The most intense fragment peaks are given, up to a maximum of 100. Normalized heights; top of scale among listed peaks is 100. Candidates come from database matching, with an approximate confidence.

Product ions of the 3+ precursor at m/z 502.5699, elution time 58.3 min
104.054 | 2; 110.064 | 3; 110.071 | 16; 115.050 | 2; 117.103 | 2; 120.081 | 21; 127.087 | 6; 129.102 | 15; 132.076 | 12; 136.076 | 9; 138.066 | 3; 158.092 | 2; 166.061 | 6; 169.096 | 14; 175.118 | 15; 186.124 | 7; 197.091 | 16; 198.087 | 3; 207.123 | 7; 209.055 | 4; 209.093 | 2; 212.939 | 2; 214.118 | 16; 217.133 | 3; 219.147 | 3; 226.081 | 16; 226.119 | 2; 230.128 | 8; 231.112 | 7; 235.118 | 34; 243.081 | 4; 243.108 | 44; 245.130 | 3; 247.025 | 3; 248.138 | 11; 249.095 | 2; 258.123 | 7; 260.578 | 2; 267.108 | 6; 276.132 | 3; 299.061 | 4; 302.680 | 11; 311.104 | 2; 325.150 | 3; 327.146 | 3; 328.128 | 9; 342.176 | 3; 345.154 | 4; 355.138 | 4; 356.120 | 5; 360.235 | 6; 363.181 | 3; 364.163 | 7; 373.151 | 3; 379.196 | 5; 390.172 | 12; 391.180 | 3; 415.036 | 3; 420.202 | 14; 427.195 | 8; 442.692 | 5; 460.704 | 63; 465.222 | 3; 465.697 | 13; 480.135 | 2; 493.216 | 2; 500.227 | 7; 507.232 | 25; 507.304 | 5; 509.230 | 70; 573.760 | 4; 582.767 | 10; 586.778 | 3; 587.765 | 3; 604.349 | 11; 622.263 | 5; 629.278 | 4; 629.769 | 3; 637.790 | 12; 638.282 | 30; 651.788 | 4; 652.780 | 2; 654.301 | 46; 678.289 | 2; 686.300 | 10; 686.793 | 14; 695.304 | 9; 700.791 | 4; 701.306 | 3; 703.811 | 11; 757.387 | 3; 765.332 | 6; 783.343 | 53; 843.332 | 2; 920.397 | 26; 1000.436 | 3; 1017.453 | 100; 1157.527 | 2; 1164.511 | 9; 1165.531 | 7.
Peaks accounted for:
175.118  y1
363.181  y3
420.202  y4
507.232  y5
654.301  y6
783.343  y7
920.397  y8
460.704  y8++
1017.453  y9
509.230  y9++
1164.511  y10
582.767  y10++
703.811  y12++
214.118  b2
342.176  b3
158.092  y1-NH3
765.332  y7-H2O
1000.436  y9-NH3
500.227  y9-H2O++
573.760  y10-H2O++
637.790  y11-H2O++
638.282  y11-NH3++
695.304  y12-NH3++
197.091  b2-NH3
325.150  b3-NH3
186.124  a2
115.050  internal GG
207.123  internal PH-CO
217.133  internal FP-CO
235.118  internal PH
243.108  internal NQ
245.130  internal FP
248.138  internal QF-CO
249.095  internal HE-H2O
267.108  internal HE
276.132  internal QF
364.163  internal PHE
104.054  imm M
110.071  imm H
120.081  imm F
Ranking:
1) VNQFPHEFSGGMR [99%]
Formula: C66H96N20O19S
Theoretical neutral mass: 1504.6881 Da
Precursor error: -0.2 ppm
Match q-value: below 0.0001
Protein match: Oligopeptide ABC transporter ATP-binding protein (BATR1942_03365, A0ABM5LUV5)
Position in protein: 149-161
Neutral mass: 1504.688 Da

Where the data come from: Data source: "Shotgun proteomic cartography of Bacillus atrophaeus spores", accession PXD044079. Organism(s): Bacillus atrophaeus ATCC 9372. Sample conditions: strain: ATCC 9372; material: spores; extract: SDS-PAGE single band, trypsin digest. Protein digestion was performed with trypsin. Tandem mass spectra were obtained on Q Exactive HF.